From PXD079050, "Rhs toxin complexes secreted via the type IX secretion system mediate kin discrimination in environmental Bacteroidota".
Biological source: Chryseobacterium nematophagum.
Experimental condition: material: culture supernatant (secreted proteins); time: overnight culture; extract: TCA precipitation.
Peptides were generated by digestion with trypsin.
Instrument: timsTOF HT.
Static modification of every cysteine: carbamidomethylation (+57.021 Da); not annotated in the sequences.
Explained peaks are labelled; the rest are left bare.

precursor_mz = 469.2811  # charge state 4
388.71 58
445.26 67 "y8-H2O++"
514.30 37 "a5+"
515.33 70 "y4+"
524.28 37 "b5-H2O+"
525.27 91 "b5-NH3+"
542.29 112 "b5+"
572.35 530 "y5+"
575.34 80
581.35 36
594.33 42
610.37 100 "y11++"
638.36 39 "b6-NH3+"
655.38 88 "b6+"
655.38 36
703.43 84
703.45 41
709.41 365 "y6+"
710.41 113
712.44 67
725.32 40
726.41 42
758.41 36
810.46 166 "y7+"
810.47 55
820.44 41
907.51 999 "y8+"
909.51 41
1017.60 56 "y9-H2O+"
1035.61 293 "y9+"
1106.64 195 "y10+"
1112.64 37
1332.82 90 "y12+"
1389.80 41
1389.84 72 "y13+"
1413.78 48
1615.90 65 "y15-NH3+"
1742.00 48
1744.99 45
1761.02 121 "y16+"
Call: LKENGLLAKPTHGNIIR
Confidence: 99%
Modifications: none | Elemental formula: C83H144N26O23 | Precursor mass error: +2.9 ppm | Bond coverage: 11 of 16 | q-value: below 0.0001 | Organism: Chryseobacterium nematophagum | Precursor neutral mass: 1873.095 Da | Stretches of unproven order: K2-N4, N14-R17